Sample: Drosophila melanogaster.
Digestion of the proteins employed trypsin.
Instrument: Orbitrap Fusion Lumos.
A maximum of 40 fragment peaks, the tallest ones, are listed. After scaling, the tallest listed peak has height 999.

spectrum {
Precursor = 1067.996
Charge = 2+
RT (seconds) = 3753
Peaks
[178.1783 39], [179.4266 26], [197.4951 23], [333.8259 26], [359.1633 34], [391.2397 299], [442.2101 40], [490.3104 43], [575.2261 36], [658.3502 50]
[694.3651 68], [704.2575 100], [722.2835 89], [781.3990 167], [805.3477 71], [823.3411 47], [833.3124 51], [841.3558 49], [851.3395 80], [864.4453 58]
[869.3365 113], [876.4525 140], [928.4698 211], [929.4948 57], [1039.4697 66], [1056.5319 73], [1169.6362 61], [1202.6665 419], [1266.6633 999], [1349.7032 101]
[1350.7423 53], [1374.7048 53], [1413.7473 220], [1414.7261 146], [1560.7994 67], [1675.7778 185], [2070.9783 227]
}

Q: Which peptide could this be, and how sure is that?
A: AADTTDM(ox)FPLQFSGM(ox)VPFK 0.99

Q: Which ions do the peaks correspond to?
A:
359.1633,b(4)+
391.2397,y(3)+
490.3104,y(4)+
575.2261,b(6)+
694.3651,y(6)+
704.2575,b(7)-H2O+
722.2835,b(7)+
781.3990,y(7)+
805.3477,b(8)-CH4SO+
851.3395,b(8)-H2O+
869.3365,b(8)+
928.4698,y(8)+
1056.5319,y(9)+
1169.6362,y(10)+
1202.6665,y(11)-CH4SO+
1266.6633,y(11)+
1413.7473,y(12)+
1560.7994,y(13)+
1675.7778,y(14)+

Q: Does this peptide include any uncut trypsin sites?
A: Zero.

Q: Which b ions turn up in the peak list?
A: b4, b6, b7 and b8.

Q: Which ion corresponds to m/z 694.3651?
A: The ion y(6)+ accounts for m/z 694.3651: the last 6 residues (GMVPFK), charge 1+.